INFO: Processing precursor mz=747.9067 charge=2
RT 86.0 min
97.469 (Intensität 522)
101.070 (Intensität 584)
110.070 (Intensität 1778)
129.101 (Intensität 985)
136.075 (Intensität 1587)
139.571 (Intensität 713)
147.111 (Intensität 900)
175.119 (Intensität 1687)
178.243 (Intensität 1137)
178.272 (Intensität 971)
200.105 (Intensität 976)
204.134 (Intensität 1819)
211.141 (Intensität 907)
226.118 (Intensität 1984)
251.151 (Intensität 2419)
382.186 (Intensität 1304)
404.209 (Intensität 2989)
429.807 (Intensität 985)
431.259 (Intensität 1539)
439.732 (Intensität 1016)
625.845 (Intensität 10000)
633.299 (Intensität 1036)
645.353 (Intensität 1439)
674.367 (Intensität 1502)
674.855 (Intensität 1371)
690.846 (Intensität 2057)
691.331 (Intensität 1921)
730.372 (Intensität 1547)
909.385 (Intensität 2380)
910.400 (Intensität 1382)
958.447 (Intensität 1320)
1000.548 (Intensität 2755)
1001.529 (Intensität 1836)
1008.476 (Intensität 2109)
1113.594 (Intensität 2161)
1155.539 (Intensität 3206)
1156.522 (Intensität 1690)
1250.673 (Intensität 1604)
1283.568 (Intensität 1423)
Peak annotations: 101.07 is Q immonium, 110.07 is H immonium, 129.10 is y1-H2O, 147.11 is y1, 204.13 is y2, 382.19 is b3, 431.26 is y5, 625.85 is y12 2+, 645.35 is y7, 674.37 is y13 2+, 674.86 is b13 2+, 1000.55 is y10, 1250.67 is y12
Sequence: FPHLNIQVDGGLGK (confident, 99%)
Mods: none; Matched intensity: 40%; Observed mass: 1493.799 Da; Residues the ladder does not order: N5-Q7, V8-D9, G10-L12

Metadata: Sample conditions: organism: Saccharomyces cerevisiae. Cleaved with trypsin. Fragment ions were generated by HCD.